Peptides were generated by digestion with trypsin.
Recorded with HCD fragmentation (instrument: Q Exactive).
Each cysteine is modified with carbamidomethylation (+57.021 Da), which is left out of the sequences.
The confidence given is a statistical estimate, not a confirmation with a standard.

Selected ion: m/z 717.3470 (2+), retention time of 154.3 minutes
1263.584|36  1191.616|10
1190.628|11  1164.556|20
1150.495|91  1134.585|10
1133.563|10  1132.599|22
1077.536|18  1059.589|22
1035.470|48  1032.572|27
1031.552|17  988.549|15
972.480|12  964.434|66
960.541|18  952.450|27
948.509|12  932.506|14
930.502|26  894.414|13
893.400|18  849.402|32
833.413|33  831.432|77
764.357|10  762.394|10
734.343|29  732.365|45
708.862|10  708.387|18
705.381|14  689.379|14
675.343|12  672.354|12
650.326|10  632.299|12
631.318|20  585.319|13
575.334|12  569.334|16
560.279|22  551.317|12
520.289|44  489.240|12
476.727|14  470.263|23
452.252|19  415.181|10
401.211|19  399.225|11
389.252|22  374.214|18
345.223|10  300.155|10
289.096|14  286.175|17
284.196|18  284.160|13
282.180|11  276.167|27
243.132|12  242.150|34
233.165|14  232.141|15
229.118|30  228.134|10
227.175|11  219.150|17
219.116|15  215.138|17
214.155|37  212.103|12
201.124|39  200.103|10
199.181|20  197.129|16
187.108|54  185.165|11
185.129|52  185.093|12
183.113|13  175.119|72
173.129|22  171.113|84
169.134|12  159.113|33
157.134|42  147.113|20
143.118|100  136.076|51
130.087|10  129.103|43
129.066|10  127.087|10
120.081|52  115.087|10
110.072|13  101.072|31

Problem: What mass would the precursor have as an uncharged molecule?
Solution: That works out to 1432.679 Da: (m/z − 1.00728) × 2.

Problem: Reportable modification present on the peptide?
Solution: No, none.

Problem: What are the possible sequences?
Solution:
1. AVIDADCNWLTR (99%)

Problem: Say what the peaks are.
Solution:
- 143.118: a2
- 1150.495: y9
- 171.113: b2
- 175.119: y1
- 964.434: y7
- 1035.470: y8
- 1263.584: y10
- 849.402: y6
- 276.167: y2
- 470.263: b5
- 389.252: y3
- 452.252: b5-H2O
- 284.196: b3
- 689.379: y5
- 672.354: y5-NH3
- 632.299: y10++
- 575.334: y4
- 399.225: b4
- 300.155: int(IDA)
- 415.181: int(IDAD)

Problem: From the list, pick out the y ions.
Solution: y1, y2, y3, y4, y5, y6, y7, y8, y9 and y10.

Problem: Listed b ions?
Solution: b2, b3, b4 and b5.